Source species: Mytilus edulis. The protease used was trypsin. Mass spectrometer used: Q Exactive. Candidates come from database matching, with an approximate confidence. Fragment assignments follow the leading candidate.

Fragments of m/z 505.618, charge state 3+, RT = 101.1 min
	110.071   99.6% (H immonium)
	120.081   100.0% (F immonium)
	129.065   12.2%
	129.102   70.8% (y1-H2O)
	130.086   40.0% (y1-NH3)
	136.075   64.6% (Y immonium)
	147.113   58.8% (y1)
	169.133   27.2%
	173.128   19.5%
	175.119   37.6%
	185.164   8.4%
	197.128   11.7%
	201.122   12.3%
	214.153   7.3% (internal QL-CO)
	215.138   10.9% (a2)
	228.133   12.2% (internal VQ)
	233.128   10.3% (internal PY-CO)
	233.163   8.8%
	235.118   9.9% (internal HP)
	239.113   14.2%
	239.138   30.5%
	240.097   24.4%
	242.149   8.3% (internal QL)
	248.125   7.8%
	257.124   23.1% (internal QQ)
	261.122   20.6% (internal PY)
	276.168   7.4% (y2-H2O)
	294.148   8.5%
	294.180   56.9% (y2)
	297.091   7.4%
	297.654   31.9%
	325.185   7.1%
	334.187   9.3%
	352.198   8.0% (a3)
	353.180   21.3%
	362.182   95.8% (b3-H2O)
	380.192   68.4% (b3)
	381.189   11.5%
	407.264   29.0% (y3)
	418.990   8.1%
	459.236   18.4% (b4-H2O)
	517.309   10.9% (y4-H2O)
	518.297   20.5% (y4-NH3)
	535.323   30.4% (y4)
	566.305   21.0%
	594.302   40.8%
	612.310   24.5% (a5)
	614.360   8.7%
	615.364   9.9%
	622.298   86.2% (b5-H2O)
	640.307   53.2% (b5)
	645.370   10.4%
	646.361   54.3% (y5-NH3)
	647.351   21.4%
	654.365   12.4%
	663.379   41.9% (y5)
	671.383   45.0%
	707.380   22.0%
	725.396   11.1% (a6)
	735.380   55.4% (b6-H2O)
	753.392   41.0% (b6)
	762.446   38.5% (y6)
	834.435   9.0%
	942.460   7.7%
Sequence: ELHPYIVQQLFK
How sure: confident
Not ruled out: -
Chemical formula: C73H111N17O18; Calculated mass: 1513.8293 Da; Cleavages seen: 8 of 11; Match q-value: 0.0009; Protein match: AP-1 complex subunit gamma (MEDL_22521, A0A8S3RJH4); Position in protein: 421-432; Protein's organism: Mytilus edulis; Precursor neutral mass: 1513.832 Da